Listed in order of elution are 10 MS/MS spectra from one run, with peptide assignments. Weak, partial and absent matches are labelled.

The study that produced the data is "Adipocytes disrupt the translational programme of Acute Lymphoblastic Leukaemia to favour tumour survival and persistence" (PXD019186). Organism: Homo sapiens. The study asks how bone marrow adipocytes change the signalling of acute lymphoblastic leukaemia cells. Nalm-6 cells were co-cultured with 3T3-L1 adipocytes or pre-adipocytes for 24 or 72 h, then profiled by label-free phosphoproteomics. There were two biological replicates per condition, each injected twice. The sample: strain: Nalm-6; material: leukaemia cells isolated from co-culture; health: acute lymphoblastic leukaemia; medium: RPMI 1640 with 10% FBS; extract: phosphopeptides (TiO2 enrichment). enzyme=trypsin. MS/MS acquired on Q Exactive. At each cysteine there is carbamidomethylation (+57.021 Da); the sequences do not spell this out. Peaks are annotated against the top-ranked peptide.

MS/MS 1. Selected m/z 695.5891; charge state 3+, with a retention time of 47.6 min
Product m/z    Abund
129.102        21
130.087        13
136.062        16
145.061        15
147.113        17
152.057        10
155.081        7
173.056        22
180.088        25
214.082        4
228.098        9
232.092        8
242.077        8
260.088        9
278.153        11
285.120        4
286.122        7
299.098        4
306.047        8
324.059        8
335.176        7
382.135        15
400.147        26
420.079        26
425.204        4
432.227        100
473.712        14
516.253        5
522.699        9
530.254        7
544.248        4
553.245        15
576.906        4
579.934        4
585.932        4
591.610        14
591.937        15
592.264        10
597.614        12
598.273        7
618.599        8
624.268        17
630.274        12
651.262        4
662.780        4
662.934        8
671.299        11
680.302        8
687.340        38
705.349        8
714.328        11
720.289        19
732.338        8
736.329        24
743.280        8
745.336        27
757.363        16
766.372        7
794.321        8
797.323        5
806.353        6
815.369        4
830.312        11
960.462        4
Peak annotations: 147.113 y1 +K | 278.153 y2 +M | 335.176 y3 +G | 432.227 y4 +P | 743.280 y7 +GSS[+79.9663] | 830.312 y8 +S | 794.321 y14^2 | 173.056 b2 +DG | 260.088 b3 +S | 129.102 y1-H2O | 130.087 y1-NH3 | 732.338 y8-H3PO4 | 745.336 y14-H3PO4^2 | 242.077 b3-H2O | 299.098 b4-H2O | 400.147 b5-H3PO4 | 522.699 b10-H3PO4^2 | 651.262 b13-H3PO4^2 | 145.061 a2 | 232.092 a3 | 662.934 p-H3PO4^3 | 155.081 internal PG | 286.122 internal PGM
Sequence: DGSGT[+79.9663]PSRHS[+79.9663]LSGSS[+79.9663]PGMK [uncertain]; alternatively DGSGT[+79.9663]PS[+79.9663]RHSLSGSS[+79.9663]PGMK [outside chance]; alternatively DGS[+79.9663]GTPSRHS[+79.9663]LSGSS[+79.9663]PGMK [outside chance]; alternatively DGSGT[+79.9663]PSRHS[+79.9663]LSGS[+79.9663]SPGMK [outside chance]
The doubt is over which residue is modified.

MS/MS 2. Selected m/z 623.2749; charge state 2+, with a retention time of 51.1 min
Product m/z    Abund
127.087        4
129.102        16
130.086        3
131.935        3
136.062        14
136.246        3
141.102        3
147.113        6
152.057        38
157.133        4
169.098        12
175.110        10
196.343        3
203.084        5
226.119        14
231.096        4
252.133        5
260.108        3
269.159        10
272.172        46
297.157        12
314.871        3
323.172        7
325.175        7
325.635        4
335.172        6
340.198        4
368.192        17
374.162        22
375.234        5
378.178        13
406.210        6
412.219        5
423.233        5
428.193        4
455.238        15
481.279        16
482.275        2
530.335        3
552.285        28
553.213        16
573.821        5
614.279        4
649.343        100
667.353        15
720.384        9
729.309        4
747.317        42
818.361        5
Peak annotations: 272.172 y2 +PR | 747.317 y7 | 374.162 y7^2 | 818.361 y8 +A | 226.119 b3 +GPA | 297.157 b4 +A | 428.193 b5 +M | 649.343 y7-H3PO4 | 729.309 y7-H2O | 325.175 y7-H3PO4^2 | 720.384 y8-H3PO4 | 127.087 a2 | 269.159 a4 | 614.279 p-H2O^2 | 141.102 internal PA-CO | 169.098 internal PA | 203.084 internal AM | 260.108 internal MAG
Sequence: GPAAMAGPGS[+79.9663]PPR [outside chance]; alternatively GPAAMAPGGS[+79.9663]PPR [outside chance]
These differ by one swap of neighbours.

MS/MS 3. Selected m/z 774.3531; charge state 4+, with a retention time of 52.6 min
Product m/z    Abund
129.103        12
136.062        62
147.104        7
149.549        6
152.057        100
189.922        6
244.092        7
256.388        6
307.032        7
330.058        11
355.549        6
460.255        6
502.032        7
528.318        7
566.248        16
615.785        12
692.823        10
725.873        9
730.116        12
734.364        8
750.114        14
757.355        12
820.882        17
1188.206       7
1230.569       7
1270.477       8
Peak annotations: 528.318 y5 | 566.248 b10^2 | 1230.569 b11 +V | 615.785 b11^2 | 692.823 b13^2 +PG | 820.882 b15^2 +QQ | 129.103 y1-H2O
Sequence: RSS[+79.9663]PSARPPDVPGQQPQAAKS[+79.9663]PS[+79.9663]PVQGK [uncertain]; alternatively RSSPS[+79.9663]ARPPDVPGQQPQAAKS[+79.9663]PS[+79.9663]PVQGK [outside chance]; alternatively RS[+79.9663]SPSARPPDVPGQQPQAAKS[+79.9663]PS[+79.9663]PVQGK [outside chance]
The doubt is over which residue is modified.

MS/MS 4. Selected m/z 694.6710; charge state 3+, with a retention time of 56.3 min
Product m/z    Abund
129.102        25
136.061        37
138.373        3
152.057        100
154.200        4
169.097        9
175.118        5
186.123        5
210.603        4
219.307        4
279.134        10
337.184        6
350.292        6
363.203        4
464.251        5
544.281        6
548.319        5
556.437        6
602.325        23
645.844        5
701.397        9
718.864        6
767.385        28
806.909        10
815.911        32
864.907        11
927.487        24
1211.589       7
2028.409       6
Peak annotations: 175.118 y1 +R | 602.325 y5 | 701.397 y6 +V | 927.487 y8 +PE | 464.251 y8^2 | 864.907 y15^2 | 186.123 b2 +GK | 548.319 b6 | 1211.589 y11-H3PO4 | 718.864 y13-H3PO4^2 | 767.385 y14-H3PO4^2 | 815.911 y15-H3PO4^2 | 169.097 b2-NH3 | 337.184 b4-NH3 | 363.203 internal PAPP
Sequence: GKPAPPPQSQS[+79.9663]PEVEQLGR [favoured]; alternatively GKPAPPPQS[+79.9663]QSPEVEQLGR [outside chance]
The doubt is over which residue is modified.
Protein: Nuclear pore complex protein Nup98-Nup96 (NUP98, P52948)
Protein positions: 924-942

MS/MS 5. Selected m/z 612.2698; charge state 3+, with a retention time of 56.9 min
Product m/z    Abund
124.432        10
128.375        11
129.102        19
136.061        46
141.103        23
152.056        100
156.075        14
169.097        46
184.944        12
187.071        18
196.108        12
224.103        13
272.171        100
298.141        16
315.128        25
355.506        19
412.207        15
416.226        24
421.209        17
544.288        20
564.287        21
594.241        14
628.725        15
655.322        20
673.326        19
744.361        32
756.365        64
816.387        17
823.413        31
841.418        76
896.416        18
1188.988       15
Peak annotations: 272.171 y2 +PR | 416.226 y4 +GS | 544.288 y5 +Q | 673.326 y6 +E | 744.361 y7 +A | 841.418 y8 +P | 421.209 y8^2 | 187.071 b2 +GE | 315.128 b3 +Q | 655.322 y6-H2O | 823.413 y8-H2O | 412.207 y8-H2O^2 | 896.416 b9-H3PO4 | 141.103 internal PA-CO | 169.097 internal PA | 298.141 internal PAE
Sequence: GEQVS[+79.9663]QN[+0.9840]GLPAEQGSPR [probable]
PTMs: phosphorylation on S5 and deamidation on N7
Elemental formula: C71H116N23O32P
Matched intensity: 55%
Protein: Spectrin beta chain, non-erythrocytic 1 (SPTBN1, Q01082)
Protein positions: 2124-2140

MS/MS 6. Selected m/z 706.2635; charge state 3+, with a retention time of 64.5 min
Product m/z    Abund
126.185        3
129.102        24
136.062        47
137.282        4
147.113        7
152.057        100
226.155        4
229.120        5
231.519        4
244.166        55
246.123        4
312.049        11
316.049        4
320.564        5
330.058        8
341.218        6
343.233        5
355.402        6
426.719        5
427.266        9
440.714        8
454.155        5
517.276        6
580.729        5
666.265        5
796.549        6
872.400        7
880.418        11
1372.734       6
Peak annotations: 147.113 y1 +K | 244.166 y2 +P | 343.233 y3 +V | 427.266 b4 | 129.102 y1-H2O | 226.155 y2-H2O | 872.400 y8-H3PO4
Sequence: KNAIAS[+79.9663]DS[+79.9663]EADS[+79.9663]DTEVPK [uncertain]; alternatively KNAIAS[+79.9663]DS[+79.9663]EADSDT[+79.9663]EVPK [outside chance]
The doubt is over which residue is modified.

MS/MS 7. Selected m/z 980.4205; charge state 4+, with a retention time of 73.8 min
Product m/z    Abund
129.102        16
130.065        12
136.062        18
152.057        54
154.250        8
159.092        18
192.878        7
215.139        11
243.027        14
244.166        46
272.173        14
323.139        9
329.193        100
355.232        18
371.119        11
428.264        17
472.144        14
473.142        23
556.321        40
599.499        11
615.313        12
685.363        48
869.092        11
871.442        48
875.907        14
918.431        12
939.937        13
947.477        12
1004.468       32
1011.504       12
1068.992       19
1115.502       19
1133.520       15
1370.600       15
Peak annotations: 272.173 y2 +PR | 329.193 y3 +G | 428.264 y4 +V | 556.321 y5 +Q | 685.363 y6 +E | 871.442 y7 +W | 1115.502 y9 +DE | 215.139 b2 +LT | 1370.600 y12-H2O | 159.092 immonium W
Sequence: LTIS[+79.9663]N[+0.9840]GPKNHSVNEEEQEEQGEGSEDEWEQVGPR [outside chance]; alternatively LTISNGPKNHSVNEEEQEEQGEGS[+79.9663]EDEWEQVGPR picked at isotope +1 [outside chance]; alternatively LTIS[+79.9663]NGPKNHSVN[+0.9840]EEEQEEQGEGSEDEWEQVGPR [outside chance]; alternatively LTIS[+79.9663]NGPKN[+0.9840]HSVNEEEQEEQGEGSEDEWEQVGPR [outside chance]

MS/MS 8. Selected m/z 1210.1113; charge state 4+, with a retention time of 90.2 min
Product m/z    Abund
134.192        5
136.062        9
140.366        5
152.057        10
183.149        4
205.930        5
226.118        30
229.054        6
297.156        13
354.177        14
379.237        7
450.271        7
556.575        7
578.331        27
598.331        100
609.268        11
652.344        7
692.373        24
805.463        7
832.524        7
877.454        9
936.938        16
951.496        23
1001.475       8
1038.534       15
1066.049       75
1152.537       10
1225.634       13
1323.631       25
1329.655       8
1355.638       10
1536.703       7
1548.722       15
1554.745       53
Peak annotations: 598.331 y5 | 951.496 y8 +PQQ | 1038.534 y9 +S | 1329.655 y11 +YQ | 692.373 b7 | 1548.722 b15 | 1225.634 b13-H3PO4 | 226.118 internal PQ | 297.156 internal QAP | 354.177 internal PQQ | 379.237 internal PLPA | 450.271 internal PPALA | 578.331 internal PPALAQ | 652.344 internal PQQVAQ
Sequence: APVPQQAPS[+79.9663]PQAAPQPQQVAQPLPAQPPALAQPQYQSPQQPPQTR [outside chance]; alternatively ILLWT[+79.9663]FVQS[+79.9663]FKALPY[+79.9663]VCLLIAMLFFIYAIIGM[+15.9949]QVFGNIK [outside chance]; alternatively ILLWT[+79.9663]FVQS[+79.9663]FKALPYVCLLIAMLFFIY[+79.9663]AIIGM[+15.9949]QVFGNIK [outside chance]; alternatively ILLWT[+79.9663]FVQS[+79.9663]FKALPY[+79.9663]VCLLIAM[+15.9949]LFFIYAIIGMQVFGNIK [outside chance]

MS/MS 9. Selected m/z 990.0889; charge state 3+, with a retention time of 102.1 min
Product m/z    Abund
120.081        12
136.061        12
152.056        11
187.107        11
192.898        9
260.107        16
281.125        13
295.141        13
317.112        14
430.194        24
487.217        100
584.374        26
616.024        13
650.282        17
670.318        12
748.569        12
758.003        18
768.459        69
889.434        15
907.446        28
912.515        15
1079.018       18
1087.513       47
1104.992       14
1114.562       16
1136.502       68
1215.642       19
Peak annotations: 584.374 y6 | 768.459 y8 +PS | 912.515 y10 +GS | 1114.562 y12 +SD | 1215.642 y13 +T | 260.107 b2 +MQ | 1104.992 y22-NH3^2 | 120.081 immonium F
Sequence: MQNNSS[+79.9663]PSIS[+79.9663]PNTSFTSDGSPSPLGGIK picked at isotope +1 [outside chance]; alternatively MQNNSSPS[+79.9663]IS[+79.9663]PNTSFTSDGSPSPLGGIK picked at isotope +1 [outside chance]; alternatively MQNNS[+79.9663]SPSIS[+79.9663]PNTSFTSDGSPSPLGGIK picked at isotope +1 [outside chance]
The doubt is over which residue is modified.

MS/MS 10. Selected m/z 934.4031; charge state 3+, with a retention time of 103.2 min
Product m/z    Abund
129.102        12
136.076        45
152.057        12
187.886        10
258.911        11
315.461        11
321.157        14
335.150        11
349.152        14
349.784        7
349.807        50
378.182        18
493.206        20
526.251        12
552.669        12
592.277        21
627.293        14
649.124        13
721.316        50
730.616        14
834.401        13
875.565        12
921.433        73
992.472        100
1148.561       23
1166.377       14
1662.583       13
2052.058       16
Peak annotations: 378.182 y3 +CAK | 493.206 y4 +D | 592.277 y5 +V | 721.316 y6 +E | 834.401 y7 +L | 921.433 y8 +S | 992.472 y9 +A | 1148.561 y11 +GV | 349.152 b4 | 129.102 y1-H2O | 321.157 a4 | 136.076 immonium Y
Sequence: AGGYYLEEDTLS[+79.9663]EGSGVASLEVDCAK picked at isotope +1 [uncertain]; alternatively AGGYYLEEDT[+79.9663]LSEGSGVASLEVDCAK picked at isotope +1 [outside chance]; alternatively AGGYYLEEDTLSEGS[+79.9663]GVASLEVDCAK picked at isotope +1 [outside chance]; alternatively AGGYY[+79.9663]LEEDTLSEGSGVASLEVDCAK picked at isotope +1 [outside chance]
The doubt is over which residue is modified.
Protein: Rho GTPase-activating protein 30 (ARHGAP30, Q7Z6I6)
Protein positions: 851-876